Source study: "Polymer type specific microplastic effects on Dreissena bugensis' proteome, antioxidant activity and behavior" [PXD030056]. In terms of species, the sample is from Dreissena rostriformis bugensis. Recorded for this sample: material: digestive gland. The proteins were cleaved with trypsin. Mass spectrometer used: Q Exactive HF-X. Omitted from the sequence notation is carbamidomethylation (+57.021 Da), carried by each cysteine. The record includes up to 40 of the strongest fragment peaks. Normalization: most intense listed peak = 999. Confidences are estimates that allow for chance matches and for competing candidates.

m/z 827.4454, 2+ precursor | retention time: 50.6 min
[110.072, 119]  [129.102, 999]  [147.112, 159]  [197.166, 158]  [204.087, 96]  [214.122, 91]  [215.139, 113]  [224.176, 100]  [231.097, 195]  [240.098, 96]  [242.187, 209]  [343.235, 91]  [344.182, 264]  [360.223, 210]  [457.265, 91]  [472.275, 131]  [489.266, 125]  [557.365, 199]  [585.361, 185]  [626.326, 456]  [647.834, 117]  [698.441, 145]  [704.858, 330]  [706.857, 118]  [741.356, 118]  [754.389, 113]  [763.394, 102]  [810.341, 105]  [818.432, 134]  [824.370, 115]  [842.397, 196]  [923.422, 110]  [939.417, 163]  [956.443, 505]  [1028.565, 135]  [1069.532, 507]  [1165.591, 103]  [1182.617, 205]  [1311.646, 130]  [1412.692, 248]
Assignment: KLTEIINTDHENVK
Assignment confidence: very high, 99%
Other candidates: n/a
PTMs: none
Elemental formula: C71H120N20O25
Error: +1.8 ppm
Share of listed intensity explained: 90%
Bond coverage: 13 of 13
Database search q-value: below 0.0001
Source protein: Glycerol-3-phosphate dehydrogenase [NAD(+)] (DPMN_078479, A0A9D4BQ97)
Protein positions: 50-63
Residues the ladder does not order: none
Marked peaks:
110.072  imm. H
129.102  y(1)-H2O+
147.112  y(1)+
215.139  int. LT
224.176  b(2)-H2O+
231.097  int. TE
242.187  b(2)+
343.235  b(3)+
344.182  int. LTE
360.223  y(3)+
457.265  b(8)++
472.275  b(4)+
489.266  y(4)+
557.365  a(5)+
585.361  b(5)+
626.326  y(5)+
647.834  b(11)++
698.441  b(6)+
704.858  b(12)++
706.857  y(12)++
741.356  y(6)+
754.389  b(13)++
763.394  y(13)++
818.432  precursor-H2O++
842.397  y(7)+
939.417  y(8)-NH3+
956.443  y(8)+
1028.565  b(9)+
1069.532  y(9)+
1165.591  y(10)-NH3+
1182.617  y(10)+
1311.646  y(11)+
1412.692  y(12)+